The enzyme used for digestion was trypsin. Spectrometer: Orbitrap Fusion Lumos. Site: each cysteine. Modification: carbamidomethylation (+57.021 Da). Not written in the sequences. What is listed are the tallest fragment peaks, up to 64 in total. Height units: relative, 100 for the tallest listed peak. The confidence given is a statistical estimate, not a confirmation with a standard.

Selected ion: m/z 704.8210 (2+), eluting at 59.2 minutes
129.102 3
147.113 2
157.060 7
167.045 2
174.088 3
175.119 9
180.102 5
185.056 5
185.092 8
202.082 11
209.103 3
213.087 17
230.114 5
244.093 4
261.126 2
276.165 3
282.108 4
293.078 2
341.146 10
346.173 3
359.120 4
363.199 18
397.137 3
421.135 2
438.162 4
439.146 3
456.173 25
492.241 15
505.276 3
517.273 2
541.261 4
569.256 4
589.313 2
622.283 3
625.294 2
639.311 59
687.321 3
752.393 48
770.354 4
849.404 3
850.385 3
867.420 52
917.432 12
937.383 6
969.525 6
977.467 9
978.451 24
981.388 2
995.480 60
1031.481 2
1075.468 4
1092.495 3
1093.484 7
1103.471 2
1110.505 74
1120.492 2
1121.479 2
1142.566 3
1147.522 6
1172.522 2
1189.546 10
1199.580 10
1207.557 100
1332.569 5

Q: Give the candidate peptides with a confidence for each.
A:
- SNPDQDIFESTR	high, 99%

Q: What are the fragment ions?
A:
1207.56 y(10)+
1110.51 y(9)+
995.48 y(8)+
639.31 y(5)+
867.42 y(7)+
752.39 y(6)+
456.17 PDQD internal
978.45 y(8)-NH3+
363.20 y(3)+
213.09 PD internal
492.24 y(4)+
202.08 b(2)+
341.15 PDQ internal
1189.55 y(10)-H2O+
977.47 y(8)-H2O+
175.12 y(1)+
185.09 PD-CO internal
1093.48 y(9)-NH3+
185.06 b(2)-NH3+
282.11 b(3)-NH3+
244.09 DQ internal
569.26 PDQDI internal
359.12 DQD internal
622.28 y(5)-NH3+
397.14 b(4)-NH3+
276.17 y(2)+
1092.50 y(9)-H2O+
346.17 y(3)-NH3+
174.09 a(2)+
849.40 y(7)-H2O+

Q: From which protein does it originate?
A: Globin domain-containing protein (g.17314, A0A1B6GFE5, Cuerna arida), residues 67 to 78 (not unique: other genes encoding it, 1).